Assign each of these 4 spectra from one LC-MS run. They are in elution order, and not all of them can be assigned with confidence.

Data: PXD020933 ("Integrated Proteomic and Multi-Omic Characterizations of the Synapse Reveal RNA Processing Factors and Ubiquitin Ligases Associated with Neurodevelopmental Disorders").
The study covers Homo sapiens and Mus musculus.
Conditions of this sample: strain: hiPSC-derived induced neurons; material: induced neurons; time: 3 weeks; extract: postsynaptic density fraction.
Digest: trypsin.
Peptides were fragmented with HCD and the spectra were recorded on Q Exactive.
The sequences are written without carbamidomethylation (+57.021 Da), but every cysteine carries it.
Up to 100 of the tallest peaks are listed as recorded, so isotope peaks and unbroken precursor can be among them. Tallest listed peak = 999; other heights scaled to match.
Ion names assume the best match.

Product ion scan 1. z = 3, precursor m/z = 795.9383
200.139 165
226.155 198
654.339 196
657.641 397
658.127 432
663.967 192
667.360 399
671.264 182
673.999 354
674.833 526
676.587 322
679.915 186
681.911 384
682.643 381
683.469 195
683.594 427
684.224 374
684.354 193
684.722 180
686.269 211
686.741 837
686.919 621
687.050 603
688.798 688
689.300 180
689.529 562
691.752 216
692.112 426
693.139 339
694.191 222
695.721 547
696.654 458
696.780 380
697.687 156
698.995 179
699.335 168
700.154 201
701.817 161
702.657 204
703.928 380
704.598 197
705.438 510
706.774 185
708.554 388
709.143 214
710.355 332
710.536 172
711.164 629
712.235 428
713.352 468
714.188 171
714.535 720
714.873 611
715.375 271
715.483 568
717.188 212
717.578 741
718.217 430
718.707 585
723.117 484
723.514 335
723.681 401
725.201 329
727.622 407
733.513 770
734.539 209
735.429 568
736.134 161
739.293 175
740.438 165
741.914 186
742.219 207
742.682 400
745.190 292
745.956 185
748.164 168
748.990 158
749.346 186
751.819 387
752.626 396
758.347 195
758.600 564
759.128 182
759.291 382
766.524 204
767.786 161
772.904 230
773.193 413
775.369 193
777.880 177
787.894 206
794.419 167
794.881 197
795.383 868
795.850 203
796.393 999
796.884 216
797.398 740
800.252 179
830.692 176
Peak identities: none
Putative peptide: none found

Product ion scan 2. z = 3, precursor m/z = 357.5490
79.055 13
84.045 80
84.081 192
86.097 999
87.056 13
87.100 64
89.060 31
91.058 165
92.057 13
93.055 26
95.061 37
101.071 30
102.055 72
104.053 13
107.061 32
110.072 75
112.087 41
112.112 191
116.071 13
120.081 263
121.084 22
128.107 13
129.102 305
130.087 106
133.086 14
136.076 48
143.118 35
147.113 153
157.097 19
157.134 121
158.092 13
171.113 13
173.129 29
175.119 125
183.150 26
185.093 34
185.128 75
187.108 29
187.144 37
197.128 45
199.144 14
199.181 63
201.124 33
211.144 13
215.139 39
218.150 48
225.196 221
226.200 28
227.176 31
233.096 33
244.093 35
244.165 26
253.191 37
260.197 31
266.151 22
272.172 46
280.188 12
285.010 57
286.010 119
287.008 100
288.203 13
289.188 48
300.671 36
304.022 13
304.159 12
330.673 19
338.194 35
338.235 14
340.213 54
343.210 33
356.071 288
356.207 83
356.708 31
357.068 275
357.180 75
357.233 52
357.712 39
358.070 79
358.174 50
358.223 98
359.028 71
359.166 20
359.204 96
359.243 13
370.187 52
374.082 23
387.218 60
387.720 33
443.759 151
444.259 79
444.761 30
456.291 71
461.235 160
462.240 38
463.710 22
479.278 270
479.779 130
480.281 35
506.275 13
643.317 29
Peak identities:
y1 +R	175.119
y4^2 +EAR	266.151
y5^2 +E	330.673
y6^2 +L	387.218
y7^2 +L	443.759
y8^2 +A	479.278
b2 +IA	185.128
y1-17	158.092
y5-17	643.317
a2	157.134
immonium E-18	84.045
immonium L/I	86.097
immonium E	102.055
immonium R-17	112.087
immonium L/I isotope	87.100
y6^2 isotope	387.720
y7^2 isotope	444.259
y7^2 2nd isotope	444.761
y8^2 isotope	479.779
y8^2 2nd isotope	480.281
Putative peptide: IALLEEARR (90%)

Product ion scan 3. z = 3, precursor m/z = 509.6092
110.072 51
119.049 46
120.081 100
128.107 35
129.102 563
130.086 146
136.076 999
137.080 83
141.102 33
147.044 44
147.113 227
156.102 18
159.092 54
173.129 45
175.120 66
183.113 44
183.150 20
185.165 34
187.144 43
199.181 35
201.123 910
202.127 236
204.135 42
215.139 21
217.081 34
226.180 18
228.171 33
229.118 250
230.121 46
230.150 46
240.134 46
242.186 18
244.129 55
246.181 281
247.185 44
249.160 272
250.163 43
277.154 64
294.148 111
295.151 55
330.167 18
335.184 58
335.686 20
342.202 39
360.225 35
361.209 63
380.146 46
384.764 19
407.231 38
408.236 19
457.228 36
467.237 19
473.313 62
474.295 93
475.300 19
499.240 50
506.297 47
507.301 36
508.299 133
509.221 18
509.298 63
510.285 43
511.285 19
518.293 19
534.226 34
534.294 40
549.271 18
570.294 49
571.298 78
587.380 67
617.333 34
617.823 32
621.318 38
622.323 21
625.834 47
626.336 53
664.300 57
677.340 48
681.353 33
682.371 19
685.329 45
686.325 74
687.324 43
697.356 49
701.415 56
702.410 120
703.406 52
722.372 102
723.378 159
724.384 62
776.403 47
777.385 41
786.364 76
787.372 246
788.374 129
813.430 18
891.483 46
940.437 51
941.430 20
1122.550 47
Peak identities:
y1 +K	147.113
y2 +V	246.181
y3^2 +V	173.129
y4 +E	474.295
y5 +I	587.380
y6 +D	702.410
y9^2 +YFE	571.298
b7	940.437
y1-18	129.102
y1-17	130.086
y2-18	228.171
y7-18	813.430
y10-18^2	626.336
b2-18	240.134
a2	230.150
IEV internal	342.202
DIEV internal	457.228
immonium F	120.081
immonium Y	136.076
immonium Y isotope	137.080
y2 isotope	247.185
y4 isotope	475.300
Putative peptide: EKKYFEDIEVVK (98%)
Further peaks fit a co-eluting peptide: YLKEYQDLLNVK (3+, m/z 509.28): b2 277.154, y3 360.225, y4 473.313, b4 534.294, b5 697.356

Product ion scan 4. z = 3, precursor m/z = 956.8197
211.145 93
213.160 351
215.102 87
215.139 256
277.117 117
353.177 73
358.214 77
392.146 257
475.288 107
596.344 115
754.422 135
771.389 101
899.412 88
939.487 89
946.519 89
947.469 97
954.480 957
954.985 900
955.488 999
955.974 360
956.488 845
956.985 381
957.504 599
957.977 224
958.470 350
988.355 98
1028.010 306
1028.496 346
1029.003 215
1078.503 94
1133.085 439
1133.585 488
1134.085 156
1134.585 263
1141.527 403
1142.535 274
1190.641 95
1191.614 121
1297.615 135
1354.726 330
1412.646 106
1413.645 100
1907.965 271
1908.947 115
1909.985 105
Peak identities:
y8	754.422
y18	1907.965
y18^2	954.480
y19^2 +F	1028.010
y21^2 +PL	1133.085
b2 +VL	213.160
y11-18	1190.641
y11-17	1191.614
PL internal	211.145
FE internal	277.117
PLF internal	358.214
FED internal	392.146
y18^2 isotope	954.985
y18^2 2nd isotope	955.488
y21^2 isotope	1133.585
y21^2 2nd isotope	1134.085
y21^2 3rd isotope	1134.585
Putative peptide: VLFEDPLFPATDDSLYYKGTPGPAVR (60%)